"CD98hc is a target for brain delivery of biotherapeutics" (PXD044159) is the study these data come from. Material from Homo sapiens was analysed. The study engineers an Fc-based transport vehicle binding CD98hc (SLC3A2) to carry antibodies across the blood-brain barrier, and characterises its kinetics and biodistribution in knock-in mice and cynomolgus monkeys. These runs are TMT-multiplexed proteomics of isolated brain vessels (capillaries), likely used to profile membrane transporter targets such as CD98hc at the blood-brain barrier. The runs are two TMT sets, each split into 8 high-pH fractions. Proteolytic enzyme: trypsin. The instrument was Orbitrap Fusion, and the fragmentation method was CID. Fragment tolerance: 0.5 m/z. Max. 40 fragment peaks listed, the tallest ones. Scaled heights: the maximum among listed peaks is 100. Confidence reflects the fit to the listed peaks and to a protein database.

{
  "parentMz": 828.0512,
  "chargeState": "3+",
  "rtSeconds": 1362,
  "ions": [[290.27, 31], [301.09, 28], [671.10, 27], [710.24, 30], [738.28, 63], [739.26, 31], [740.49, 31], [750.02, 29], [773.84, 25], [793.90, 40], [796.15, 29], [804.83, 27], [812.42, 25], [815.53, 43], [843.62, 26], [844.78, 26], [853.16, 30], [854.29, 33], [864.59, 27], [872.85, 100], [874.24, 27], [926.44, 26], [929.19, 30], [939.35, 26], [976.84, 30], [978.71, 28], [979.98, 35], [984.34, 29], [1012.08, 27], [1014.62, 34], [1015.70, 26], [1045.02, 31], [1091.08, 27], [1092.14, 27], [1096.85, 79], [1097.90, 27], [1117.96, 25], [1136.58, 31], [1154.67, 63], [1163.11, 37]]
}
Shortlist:
1. APK(tmt)PDGPGGGPGGSHMGGNYGDDR (prob. 90%)
Formula: C100[13C]4H157N32[15N]O36S; Calculated mass: 2481.1294 Da; Mass error: +0.9 ppm; Explained intensity: 43%; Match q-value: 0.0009; Source protein: RNA-binding protein FUS (FUS, P35637); Species: Homo sapiens
Peak labels:
- y2, 290.27
- y7, 796.15
- y8, 853.16
- y9, 984.34
- y14++, 710.24
- y21++, 978.71
- b5, 738.28
- b15++, 750.02
- b16++, 815.53
- b19++, 929.19
- b22++, 1096.85
- b23++, 1154.67
- y19++ or b18++, 872.85